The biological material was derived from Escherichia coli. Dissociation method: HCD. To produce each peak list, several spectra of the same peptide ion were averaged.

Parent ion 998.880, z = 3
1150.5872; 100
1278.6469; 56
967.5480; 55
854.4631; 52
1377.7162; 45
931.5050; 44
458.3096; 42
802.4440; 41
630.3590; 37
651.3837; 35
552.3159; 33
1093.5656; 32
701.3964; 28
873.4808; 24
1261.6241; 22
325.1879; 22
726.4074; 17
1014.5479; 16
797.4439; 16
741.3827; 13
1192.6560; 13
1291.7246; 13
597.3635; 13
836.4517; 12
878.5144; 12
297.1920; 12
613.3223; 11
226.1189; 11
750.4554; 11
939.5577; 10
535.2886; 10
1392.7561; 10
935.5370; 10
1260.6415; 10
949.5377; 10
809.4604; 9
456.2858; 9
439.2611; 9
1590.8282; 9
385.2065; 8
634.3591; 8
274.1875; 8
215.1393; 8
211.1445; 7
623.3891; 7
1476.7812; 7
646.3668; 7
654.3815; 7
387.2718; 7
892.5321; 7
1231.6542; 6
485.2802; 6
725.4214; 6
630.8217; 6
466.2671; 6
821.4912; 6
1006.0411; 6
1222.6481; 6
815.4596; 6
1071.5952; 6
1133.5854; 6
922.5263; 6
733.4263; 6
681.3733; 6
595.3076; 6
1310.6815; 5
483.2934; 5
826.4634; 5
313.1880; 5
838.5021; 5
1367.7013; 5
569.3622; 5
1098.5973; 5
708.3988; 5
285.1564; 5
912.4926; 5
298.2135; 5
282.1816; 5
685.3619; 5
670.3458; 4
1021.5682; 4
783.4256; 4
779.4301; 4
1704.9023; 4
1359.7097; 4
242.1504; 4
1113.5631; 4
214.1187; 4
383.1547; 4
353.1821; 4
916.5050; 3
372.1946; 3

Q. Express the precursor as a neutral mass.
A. With 1.00728 as the proton mass, (m/z − 1.00728) × 3 = 2993.618 Da.

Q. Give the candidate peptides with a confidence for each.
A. LGELALEAGIPAGVLNVVQGYGATAGDALVR [confident, 99%]

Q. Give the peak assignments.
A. 211.1445 = int IP, 214.1187 = int NV, 226.1189 = int PAG, 242.1504 = int AGI, 274.1875 = y2, 282.1816 = int IPA, 285.1564 = int VQG, 298.2135 = int LAL, 313.1880 = int NVV, 325.1879 = int PAGV, 385.2065 = int ALEA, 387.2718 = y3, 458.3096 = y4, 466.2671 = b5-H2O, 552.3159 = int PAGVLN, 569.3622 = a6, 597.3635 = b6, 630.3590 = y6, 630.8217 = y13-H2O++, 701.3964 = y7, 708.3988 = b7-H2O, 726.4074 = b7, 779.4301 = b8-H2O, 797.4439 = b8, 802.4440 = y8, 826.4634 = a9, 836.4517 = b9-H2O, 854.4631 = b9, 873.4808 = y9, 912.4926 = y10-H2O, 939.5577 = a10, 949.5377 = b10-H2O, 967.5480 = b10, 1006.0411 = y21-NH3++, 1014.5479 = y21++, 1093.5656 = y11, 1150.5872 = y12, 1192.6560 = b13, 1260.6415 = y13-H2O, 1261.6241 = y13-NH3, 1278.6469 = y13, 1291.7246 = b14, 1359.7097 = y14-H2O, 1377.7162 = y14, 1476.7812 = y15, 1590.8282 = y16